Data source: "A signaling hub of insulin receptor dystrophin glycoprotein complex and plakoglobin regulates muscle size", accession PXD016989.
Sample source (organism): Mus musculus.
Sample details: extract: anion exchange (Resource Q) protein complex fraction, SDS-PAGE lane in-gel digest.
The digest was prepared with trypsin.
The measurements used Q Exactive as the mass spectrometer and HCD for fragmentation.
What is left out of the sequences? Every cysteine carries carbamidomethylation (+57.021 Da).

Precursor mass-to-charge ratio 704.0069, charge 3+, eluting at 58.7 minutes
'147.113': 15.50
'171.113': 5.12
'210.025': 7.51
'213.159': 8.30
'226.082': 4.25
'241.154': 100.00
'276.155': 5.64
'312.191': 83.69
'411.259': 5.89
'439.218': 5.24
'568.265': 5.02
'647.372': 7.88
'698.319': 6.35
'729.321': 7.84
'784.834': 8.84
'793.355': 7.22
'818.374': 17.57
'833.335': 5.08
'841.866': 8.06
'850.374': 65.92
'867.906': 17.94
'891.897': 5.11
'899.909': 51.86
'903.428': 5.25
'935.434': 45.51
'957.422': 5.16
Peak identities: 147.113 (y1 +K); 276.155 (y2 +E); 439.218 (y3 +Y); 568.265 (y4 +E); 957.422 (y7 +LM(+15.99)E); 729.321 (y11 2+); 793.355 (y12 2+ +Q); 850.374 (y13 2+ +N); 899.909 (y14 2+ +V); 935.434 (y15 2+ +A); 241.154 (b2 +(+27.99)-VL); 312.191 (b3 +A); 411.259 (b4 +V); 784.834 (y12-NH3 2+); 818.374 (y13-CH4SO 2+); 841.866 (y13-NH3 2+); 867.906 (y14-CH4SO 2+); 903.428 (y15-CH4SO 2+); 213.159 (a2); 171.113 (int. AV)
Sequence: (+27.99)-VLAVNQENEKLM(+15.99)EEYEK
Confidence: 0.85
Alternative assignments: something else, probability 0.15
Modifications: formylation on the N-terminus and oxidation on M12
Monoisotopic mass: 2108.9936 Da
Precursor error: +2.5 ppm
Explained intensity: 93%
Bond coverage: 10 of 16
From protein: Alpha-actinin-3 (Actn3, O88990)
Position in protein: 278-294
Protein's organism: Mus musculus
Observed mass: 2108.999 Da